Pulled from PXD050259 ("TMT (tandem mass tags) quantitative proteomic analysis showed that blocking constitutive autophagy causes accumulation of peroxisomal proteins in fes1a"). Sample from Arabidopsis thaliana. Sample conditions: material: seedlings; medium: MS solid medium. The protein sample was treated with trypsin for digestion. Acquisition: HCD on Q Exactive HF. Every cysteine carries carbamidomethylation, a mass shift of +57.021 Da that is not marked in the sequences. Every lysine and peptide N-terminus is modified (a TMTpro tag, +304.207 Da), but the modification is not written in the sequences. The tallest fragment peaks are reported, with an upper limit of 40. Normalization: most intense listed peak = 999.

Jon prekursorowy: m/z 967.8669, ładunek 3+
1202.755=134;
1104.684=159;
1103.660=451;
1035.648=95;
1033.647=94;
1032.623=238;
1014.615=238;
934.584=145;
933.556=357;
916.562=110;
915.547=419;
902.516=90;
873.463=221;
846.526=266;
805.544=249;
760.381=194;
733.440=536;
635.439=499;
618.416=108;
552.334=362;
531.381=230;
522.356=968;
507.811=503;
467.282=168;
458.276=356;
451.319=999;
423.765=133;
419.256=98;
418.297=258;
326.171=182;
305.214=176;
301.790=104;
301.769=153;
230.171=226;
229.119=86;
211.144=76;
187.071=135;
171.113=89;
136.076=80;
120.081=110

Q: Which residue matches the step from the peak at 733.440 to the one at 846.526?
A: gap=113.086; residue=leucine or isoleucine (L/I); residue mass=113.084

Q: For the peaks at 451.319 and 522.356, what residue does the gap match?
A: The match is alanine (A): gap 71.037, residue mass 71.037.

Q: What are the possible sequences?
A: IISDISVAVESGEFDTEGLLAK
Reliability: 99%

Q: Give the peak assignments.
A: 451.319 y1, 522.356 y2, 733.440 b4, 635.439 y3, 1103.660 b8, 915.547 b6-H2O, 933.556 b6, 846.526 b5, 418.297 b1, 805.544 y5, 1014.615 b7-H2O, 1032.623 b7, 531.381 b2, 305.214 intact tag, 934.584 y6, 187.071 int(GE), 120.081 imm(F), 618.416 b3, 171.113 int(VA), 229.119 int(DI)

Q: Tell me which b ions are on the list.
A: b1, b2, b3, b4, b5, b6, b7 and b8.

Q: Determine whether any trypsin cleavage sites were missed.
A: None.